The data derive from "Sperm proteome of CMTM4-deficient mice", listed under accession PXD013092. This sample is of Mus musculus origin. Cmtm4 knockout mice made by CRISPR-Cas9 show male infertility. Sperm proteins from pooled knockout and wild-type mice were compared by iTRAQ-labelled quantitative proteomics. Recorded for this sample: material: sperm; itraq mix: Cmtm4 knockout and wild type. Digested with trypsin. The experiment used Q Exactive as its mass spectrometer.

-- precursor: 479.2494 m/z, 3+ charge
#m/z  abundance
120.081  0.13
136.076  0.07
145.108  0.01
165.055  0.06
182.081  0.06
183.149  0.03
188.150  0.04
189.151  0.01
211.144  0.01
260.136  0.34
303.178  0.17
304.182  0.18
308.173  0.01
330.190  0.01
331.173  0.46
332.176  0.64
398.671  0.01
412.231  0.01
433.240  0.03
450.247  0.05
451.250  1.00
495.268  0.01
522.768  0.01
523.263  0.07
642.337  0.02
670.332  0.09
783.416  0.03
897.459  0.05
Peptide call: (itraq4)-YSQFINFPIY, probability 90%
Modified residues: an iTRAQ 4-plex tag on the N-terminus; Molecular formula: C69[13C]3H98N13[15N]O17; Error: -2.9 ppm; Protein: Endoplasmin (Hsp90b1, P08113); Location: 271-280
Ion assignments: imm. F = 120.081, b4 = 670.332, b3 = 523.263, imm. Y = 136.076, y1 = 182.081, b6 = 897.459, b5 = 783.416, a4 = 642.337, intact tag = 145.108, b1 = 308.173, a3 = 495.268